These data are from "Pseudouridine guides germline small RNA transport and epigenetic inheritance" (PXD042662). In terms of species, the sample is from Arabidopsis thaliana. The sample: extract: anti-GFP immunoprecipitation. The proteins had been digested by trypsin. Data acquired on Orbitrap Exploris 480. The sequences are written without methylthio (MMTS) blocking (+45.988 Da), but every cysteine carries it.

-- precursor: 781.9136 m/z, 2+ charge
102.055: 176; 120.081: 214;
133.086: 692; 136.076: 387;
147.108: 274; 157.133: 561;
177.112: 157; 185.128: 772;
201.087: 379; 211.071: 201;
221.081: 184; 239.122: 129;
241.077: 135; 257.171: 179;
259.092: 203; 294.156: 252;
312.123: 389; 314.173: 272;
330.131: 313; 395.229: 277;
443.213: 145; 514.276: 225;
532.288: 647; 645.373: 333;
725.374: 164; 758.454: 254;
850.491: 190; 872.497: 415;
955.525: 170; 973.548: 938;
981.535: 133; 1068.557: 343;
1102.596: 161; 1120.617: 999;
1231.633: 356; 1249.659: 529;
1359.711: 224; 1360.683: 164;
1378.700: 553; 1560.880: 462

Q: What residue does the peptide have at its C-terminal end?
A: Lysine, K.

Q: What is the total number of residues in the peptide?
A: 13 residues.

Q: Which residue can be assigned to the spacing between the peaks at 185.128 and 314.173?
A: The match is glutamate (E): gap 129.045, residue mass 129.043.

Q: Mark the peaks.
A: 395.229 is y3 +TFK; 532.288 is y4 +H; 645.373 is y5 +L; 758.454 is y6 +L; 872.497 is y7 +N; 973.548 is y8 +T; 1120.617 is y9 +F; 1249.659 is y10 +E; 1378.700 is y11 +E; 725.374 is y12^2+ +A; 185.128 is b2 +LA; 314.173 is b3 +E; 443.213 is b4 +E; 514.276 is y4-H2O; 1102.596 is y9-H2O; 1360.683 is y11-H2O; 157.133 is a2; 201.087 is int. AE; 259.092 is int. EE; 330.131 is int. AEE; 102.055 is E immonium; 120.081 is F immonium

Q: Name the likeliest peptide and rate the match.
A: {"LAEEFTNLLHTFK": "very high, 99%"}